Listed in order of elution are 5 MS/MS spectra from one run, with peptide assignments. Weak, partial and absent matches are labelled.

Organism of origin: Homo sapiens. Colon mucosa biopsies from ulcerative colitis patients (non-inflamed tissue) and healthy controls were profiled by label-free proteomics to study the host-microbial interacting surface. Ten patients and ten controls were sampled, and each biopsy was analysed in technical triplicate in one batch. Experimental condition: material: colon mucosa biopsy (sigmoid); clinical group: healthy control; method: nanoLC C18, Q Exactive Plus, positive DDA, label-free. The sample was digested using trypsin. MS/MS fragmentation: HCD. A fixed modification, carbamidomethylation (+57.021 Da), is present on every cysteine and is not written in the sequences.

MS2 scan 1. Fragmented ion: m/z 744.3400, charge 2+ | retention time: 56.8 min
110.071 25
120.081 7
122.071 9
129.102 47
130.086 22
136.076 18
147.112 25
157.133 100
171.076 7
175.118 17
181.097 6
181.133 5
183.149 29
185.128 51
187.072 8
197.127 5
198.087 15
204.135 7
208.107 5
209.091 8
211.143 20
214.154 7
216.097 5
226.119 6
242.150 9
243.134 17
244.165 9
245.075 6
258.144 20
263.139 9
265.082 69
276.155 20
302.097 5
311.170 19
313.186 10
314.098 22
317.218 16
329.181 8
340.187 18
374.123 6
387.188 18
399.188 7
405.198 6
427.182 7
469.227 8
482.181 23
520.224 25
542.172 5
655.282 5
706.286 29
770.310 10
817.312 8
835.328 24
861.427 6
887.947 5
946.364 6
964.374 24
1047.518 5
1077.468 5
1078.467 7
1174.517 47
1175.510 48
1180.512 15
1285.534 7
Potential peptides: {"ALQ(+0.98)PLEEGEDEEK": 0.60, "ALQPLEEGEDEEK at M+1": 0.40}
Organism: Homo sapiens
Fragment matches (first sequence): 129.102 is y1-H2O+; 130.086 is y1-NH3+; 147.112 is y1+; 157.133 is a2+; 183.149 is internal PL-CO; 185.128 is b2+; 187.072 is internal EG; 211.143 is internal PL; 243.134 is internal LQ(+0.98); 245.075 is internal ED; 258.144 is y2-H2O+; 276.155 is y2+; 302.097 is internal GED; 340.187 is internal LQ(+0.98)P; 387.188 is y3-H2O+; 405.198 is y3+; 469.227 is internal Q(+0.98)PLE; 520.224 is y4+; 706.286 is y6+; 817.312 is y7-H2O+; 835.328 is y7+; 946.364 is y8-H2O+; 964.374 is y8+; 1077.468 is y9+; 1078.467 is y9+ M+1; 1174.517 is y10+; 1285.534 is y11-H2O+

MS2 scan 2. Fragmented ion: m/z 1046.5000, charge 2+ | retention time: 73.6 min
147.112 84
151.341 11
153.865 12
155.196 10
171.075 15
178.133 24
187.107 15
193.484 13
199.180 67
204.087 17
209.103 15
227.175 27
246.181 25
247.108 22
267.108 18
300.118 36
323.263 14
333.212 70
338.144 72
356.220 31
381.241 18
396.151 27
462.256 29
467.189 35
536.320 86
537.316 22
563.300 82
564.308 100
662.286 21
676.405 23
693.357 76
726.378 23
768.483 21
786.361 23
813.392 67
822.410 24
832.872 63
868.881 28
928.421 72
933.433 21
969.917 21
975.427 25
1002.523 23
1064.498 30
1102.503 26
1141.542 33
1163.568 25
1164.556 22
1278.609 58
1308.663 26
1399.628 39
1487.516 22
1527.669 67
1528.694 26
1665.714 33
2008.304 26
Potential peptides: {"LLEAHEEQNVDSYTESVK at M+1": 0.90}
Molecular formula: C89H139N23O35
Calculated mass: 2089.9804 Da
Bond coverage: 16 of 17
Organism: Homo sapiens
Order taken from the database: none
Fragment matches: 147.112 is y1+; 187.107 is internal SV; 199.180 is a2+; 209.103 is internal AH; 227.175 is b2+; 246.181 is y2+; 267.108 is internal HE; 333.212 is y3+; 338.144 is internal EAH; 356.220 is b3+; 396.151 is internal HEE; 462.256 is y4+; 467.189 is internal EAHE; 536.320 is a5+; 563.300 is y5+; 564.308 is b5+; 693.357 is b6+; 726.378 is y6+; 813.392 is y7+; 822.410 is b7+; 832.872 is y14++; 928.421 is y8+; 933.433 is b8-NH3+; 1064.498 is b9+; 1141.542 is y10+; 1163.568 is b10+; 1278.609 is b11+; 1527.669 is y13+; 1528.694 is b13+

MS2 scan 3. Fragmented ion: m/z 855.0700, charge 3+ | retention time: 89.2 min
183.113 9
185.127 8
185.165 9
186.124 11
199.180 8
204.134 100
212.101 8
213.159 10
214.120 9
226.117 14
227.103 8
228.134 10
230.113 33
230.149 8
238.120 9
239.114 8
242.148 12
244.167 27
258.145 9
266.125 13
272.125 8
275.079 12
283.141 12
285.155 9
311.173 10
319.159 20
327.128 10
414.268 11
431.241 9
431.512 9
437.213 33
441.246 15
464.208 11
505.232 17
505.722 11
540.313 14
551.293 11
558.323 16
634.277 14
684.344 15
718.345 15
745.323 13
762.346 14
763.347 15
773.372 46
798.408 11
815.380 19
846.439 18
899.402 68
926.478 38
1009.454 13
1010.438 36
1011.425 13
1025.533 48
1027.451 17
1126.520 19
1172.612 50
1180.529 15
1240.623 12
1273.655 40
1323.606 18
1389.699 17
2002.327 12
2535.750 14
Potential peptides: {"KTQTVCNFTDGALVQHQEWDGK at M+1": 0.85, "KTQTVCN(+0.98)FTDGALVQHQEWDGK": 0.05}
Molecular formula: C110H168N32O37S
Calculated mass: 2561.1969 Da
Bond coverage: 13 of 21
Organism: Homo sapiens
Order taken from the database: K1-T2, Q3-V5, N7-D10, G11-A12, G21-K22
Fragment matches (first sequence): 186.124 is y2-H2O+; 204.134 is y2+; 230.149 is b2+; 242.148 is internal GAL; 319.159 is y3+; 441.246 is b4-H2O+; 505.232 is y4+; 505.722 is y8-NH3++; 540.313 is b5-H2O+; 558.323 is b5+; 634.277 is y5+; 684.344 is y12++; 718.345 is b6+; 745.323 is y6-NH3+; 762.346 is y6+; 763.347 is y6+ M+1; 815.380 is b7-NH3+; 899.402 is y7+; 1009.454 is y8-H2O+; 1010.438 is y8-NH3+; 1027.451 is y8+; 1126.520 is y9+; 1323.606 is b12+

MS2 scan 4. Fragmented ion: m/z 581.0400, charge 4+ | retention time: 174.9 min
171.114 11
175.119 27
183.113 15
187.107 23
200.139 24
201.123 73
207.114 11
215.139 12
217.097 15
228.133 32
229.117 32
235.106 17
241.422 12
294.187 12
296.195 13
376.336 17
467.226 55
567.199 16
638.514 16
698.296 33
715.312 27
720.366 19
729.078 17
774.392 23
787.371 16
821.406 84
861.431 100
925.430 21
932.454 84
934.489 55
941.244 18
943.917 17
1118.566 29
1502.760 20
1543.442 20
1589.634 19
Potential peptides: {"QDKDDIIN(+0.98)IFSVASGHLYER": 0.55, "Q(+0.98)DKDDIINIFSVASGHLYER": 0.30}
Organism: Homo sapiens
Fragment matches (first sequence): 171.114 is internal VA; 175.119 is y1+; 187.107 is internal SV; 201.123 is internal DI-CO; 229.117 is internal DI; 235.106 is b4-H2O++; 467.226 is y3+; 698.296 is b6-NH3+; 715.312 is b6+; 774.392 is y6+; 861.431 is y7+; 925.430 is b8-H2O+; 932.454 is y8+; 1118.566 is y10+

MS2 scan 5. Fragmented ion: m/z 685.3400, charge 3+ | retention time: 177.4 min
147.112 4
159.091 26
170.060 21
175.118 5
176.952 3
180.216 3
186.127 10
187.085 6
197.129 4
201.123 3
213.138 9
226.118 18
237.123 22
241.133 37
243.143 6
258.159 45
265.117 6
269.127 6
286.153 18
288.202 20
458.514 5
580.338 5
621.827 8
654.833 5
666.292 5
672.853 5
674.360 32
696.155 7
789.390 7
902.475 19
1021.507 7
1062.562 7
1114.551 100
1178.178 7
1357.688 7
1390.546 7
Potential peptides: {"WVTYFN(+0.98)KPDIDAWELR": 0.85, "WVTYFNKPDIDAWELR at M+1": 0.15}
Molecular formula: C98H136N22O27
Calculated mass: 2052.9945 Da
Bond coverage: 9 of 15
Organism: Homo sapiens
Order taken from the database: W1-V2, T3-F5, P8-D9, A12-E14
Fragment matches (first sequence): 159.091 is imm W; 175.118 is y1+; 201.123 is internal VT; 237.123 is internal TY-CO; 258.159 is a2+; 265.117 is internal TY; 286.153 is b2+; 288.202 is y2+; 621.827 is y10++; 674.360 is y5+; 789.390 is y6+; 902.475 is y7+; 1114.551 is y9+; 1357.688 is y11+